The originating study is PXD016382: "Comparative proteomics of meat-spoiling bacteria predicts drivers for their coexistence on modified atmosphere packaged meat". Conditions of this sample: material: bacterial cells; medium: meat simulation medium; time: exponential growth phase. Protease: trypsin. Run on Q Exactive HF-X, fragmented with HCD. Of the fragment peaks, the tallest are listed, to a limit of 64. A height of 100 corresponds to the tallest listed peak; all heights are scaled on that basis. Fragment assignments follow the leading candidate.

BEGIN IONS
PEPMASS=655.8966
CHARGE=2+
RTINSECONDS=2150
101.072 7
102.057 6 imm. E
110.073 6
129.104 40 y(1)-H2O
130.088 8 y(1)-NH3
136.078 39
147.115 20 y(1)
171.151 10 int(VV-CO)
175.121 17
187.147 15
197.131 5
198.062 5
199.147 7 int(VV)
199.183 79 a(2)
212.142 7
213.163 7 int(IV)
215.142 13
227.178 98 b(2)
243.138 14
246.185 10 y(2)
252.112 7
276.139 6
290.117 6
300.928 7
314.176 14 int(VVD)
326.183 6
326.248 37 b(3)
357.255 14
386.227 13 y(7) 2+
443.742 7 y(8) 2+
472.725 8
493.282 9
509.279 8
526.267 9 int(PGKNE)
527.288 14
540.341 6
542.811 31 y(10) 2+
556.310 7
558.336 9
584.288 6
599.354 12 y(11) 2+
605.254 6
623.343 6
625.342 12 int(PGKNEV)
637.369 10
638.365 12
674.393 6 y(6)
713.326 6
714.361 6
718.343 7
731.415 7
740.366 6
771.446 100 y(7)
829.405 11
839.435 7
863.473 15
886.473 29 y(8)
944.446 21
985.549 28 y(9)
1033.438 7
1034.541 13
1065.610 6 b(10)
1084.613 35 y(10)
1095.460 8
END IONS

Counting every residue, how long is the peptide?
Residues: 12.

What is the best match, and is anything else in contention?
IIVVDPGKNEVK
Assignment confidence: 0.99

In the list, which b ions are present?
b2, b3 and b10.

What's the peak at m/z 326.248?
m/z: 326.248 | Ion: b(3) | Description: the first 3 residues (IIV), charge 1+